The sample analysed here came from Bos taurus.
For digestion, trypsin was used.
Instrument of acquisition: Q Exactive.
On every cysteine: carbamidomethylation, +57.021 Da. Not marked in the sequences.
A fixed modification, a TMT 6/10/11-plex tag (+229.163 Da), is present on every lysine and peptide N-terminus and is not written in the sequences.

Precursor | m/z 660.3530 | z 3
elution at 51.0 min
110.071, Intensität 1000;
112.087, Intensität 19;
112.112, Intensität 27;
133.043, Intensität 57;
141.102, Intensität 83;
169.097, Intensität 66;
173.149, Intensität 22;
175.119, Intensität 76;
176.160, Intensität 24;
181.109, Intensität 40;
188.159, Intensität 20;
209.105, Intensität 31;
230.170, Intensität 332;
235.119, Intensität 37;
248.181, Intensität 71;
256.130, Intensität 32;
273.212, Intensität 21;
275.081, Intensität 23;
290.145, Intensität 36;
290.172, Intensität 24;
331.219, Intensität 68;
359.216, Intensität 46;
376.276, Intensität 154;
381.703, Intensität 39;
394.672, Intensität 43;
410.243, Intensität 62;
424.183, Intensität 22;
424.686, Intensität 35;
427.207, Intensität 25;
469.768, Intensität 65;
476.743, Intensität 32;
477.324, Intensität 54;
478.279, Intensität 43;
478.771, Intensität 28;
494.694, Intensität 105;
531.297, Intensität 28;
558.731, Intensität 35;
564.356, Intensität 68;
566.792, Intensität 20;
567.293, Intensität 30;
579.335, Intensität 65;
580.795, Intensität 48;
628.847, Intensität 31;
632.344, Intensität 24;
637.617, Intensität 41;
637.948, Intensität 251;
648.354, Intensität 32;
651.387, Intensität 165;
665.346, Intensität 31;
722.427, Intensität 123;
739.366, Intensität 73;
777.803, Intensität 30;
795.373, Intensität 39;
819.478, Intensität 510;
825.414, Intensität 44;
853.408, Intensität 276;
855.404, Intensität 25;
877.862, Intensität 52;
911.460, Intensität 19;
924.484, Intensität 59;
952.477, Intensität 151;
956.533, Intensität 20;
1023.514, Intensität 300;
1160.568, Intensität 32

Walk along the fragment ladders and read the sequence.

With m/z 660.3530 and charge 3+, the precursor has a neutral mass of 1978.037 Da.

y series, read from the C-terminus, beginning at water plus a proton (19.018):
y1 376.276: +357.258 = K(+229.16)
y2 477.324: +101.048 = T
y3 564.356: +87.032 = S
y4 651.387: +87.031 = S
y5 722.427: +71.040 = A
y6 819.478: +97.051 = P
y7 956.533: +137.055 = H
Delta (MH+ - last y): 1022.51 = a gap (residues unknown)

b ions, from the N-terminus, starting at a proton (1.007):
b1 331.219: +330.212 = T with the terminal +229.16
b3 579.335: +248.116 = a gap that could be F + T
b4 739.366: +160.031 = C(+57.02)
b5 853.408: +114.042 = N
b6 952.477: +99.069 = V
b7 1023.514: +71.037 = A
b8 1160.568: +137.054 = H

Sequence with mass gaps: T<248.116>CNVAHPASSTK.

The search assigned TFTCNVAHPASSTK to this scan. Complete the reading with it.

The gap of 248.116 is FT, calculated 248.116.
Whole peptide: calculated 1978.035 Da, measured 1978.037.

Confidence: 99%
Annotated peaks: immonium H (110.071), immonium C(cam) (133.043), int PA-CO (141.102), int PA (169.097), int AH-CO (181.109), int AH (209.105), tag ion (230.170), int HP (235.119), int PAS (256.130), int CN (275.081), b1 (331.219), y1 (376.276), y6++ (410.243), y7-H2O++ (469.768), y2 (477.324), y7++ (478.771), y3 (564.356), b3 (579.335), b8++ (580.795), y4 (651.387), y5 (722.427), b4 (739.366), y6 (819.478), a5 (825.414), b5 (853.408), a6 (924.484), b6 (952.477), y7 (956.533), b7 (1023.514), b8 (1160.568)